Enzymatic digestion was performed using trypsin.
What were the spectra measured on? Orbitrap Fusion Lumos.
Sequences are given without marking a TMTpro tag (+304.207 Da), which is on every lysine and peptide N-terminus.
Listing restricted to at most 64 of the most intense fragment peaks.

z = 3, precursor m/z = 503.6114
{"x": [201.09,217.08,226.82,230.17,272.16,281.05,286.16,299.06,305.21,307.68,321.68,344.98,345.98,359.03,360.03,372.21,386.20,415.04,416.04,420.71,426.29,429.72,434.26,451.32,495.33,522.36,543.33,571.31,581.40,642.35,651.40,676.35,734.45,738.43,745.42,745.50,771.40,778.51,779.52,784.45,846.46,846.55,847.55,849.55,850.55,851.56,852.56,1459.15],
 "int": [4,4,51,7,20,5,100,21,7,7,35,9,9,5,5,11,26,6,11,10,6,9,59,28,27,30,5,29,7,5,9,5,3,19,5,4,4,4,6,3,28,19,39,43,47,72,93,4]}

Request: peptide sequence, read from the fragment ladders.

With m/z 503.6114 and charge 3+, the precursor has a neutral mass of 1507.812 Da.

y series read C-terminus first; origin at water plus a proton (19.018):
y1 451.32: +432.30 = K(+304.21)
y2 522.36: +71.04 = A
y3 651.40: +129.04 = E
y4 738.43: +87.03 = S
What remains between the final y ion and the whole peptide (MH+)? 770.39 = an unassigned stretch

In the b series, reading runs from the N-terminus and begins at a proton (1.007):
b1 434.26: +433.25 = E with the terminal +304.21
b2 571.31: +137.05 = H
b3 642.35: +71.04 = A

Given the precursor mass, the b ion at 642.35 and the y ion at 738.43 break bonds that are 129.05 apart: E

Match = EHAESEAK, mass (calc.) = 1507.813 Da.

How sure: 0.99
Marked peaks: 286.16 = b2++ | 434.26 = b1+ | 321.68 = b3++ | 522.36 = y2+ | 571.31 = b2+ | 451.32 = y1+ | 386.20 = b4++ | 738.43 = y4+ | 420.71 = b5-H2O++ | 651.40 = y3+ | 429.72 = b5++ | 305.21 = tag ion | 642.35 = b3+ | 543.33 = a2+